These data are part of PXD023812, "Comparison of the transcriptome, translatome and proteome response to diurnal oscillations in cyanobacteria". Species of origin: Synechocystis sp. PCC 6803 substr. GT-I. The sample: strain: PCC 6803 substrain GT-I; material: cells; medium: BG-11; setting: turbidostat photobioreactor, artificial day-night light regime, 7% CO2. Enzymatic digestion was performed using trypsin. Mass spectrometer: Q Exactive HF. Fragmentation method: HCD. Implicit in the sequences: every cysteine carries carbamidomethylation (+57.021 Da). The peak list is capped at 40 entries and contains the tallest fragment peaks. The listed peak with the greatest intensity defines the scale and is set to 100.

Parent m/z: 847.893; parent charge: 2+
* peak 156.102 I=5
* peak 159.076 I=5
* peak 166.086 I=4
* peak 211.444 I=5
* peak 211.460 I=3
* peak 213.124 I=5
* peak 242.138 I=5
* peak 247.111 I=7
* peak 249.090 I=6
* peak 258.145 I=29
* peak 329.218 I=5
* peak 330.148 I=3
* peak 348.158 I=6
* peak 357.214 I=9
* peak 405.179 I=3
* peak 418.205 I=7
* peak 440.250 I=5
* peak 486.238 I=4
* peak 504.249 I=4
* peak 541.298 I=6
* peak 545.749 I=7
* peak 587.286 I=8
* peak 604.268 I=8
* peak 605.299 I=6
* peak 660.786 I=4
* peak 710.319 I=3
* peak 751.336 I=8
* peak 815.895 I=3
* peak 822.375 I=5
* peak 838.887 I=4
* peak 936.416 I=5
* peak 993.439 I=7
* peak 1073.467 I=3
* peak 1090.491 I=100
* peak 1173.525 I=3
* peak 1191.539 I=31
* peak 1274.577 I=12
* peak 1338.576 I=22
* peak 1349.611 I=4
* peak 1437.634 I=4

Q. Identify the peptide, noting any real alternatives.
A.
1. TGVVM[Oxidation]TPGNAFGEGGER (confident)

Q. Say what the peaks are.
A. 159.076 b2, 247.111 int. VM[Oxidation], 249.090 int. M[Oxidation]T, 258.145 b3, 329.218 a4, 330.148 int. VM[Oxidation]T-H2O, 348.158 int. VM[Oxidation]T, 357.214 b4, 405.179 int. AFGE, 418.205 y4, 440.250 b5-CH4SO, 486.238 b5-H2O, 504.249 b5, 541.298 b6-CH4SO, 545.749 y11²⁺, 587.286 b6-H2O, 604.268 y6, 605.299 b6, 660.786 y13-H2O²⁺, 710.319 y14-H2O²⁺, 751.336 y7, 815.895 parent-CH4SO²⁺, 822.375 y8, 838.887 parent-H2O²⁺, 936.416 y9, 993.439 y10, 1073.467 y11-NH3, 1090.491 y11, 1173.525 y12-H2O, 1191.539 y12, 1274.577 y13-CH4SO, 1338.576 y13, 1437.634 y14

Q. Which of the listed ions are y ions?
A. y4, y6, y7, y8, y9, y10, y11, y12, y13 and y14.

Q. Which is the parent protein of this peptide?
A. Aspartate aminotransferase (aspC, Q55679), residues 350 to 366.

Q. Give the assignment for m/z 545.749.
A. The peak at m/z 545.749 belongs to y11²⁺, i.e. the last 11 residues (PGNAFGEGGER), charge 2+.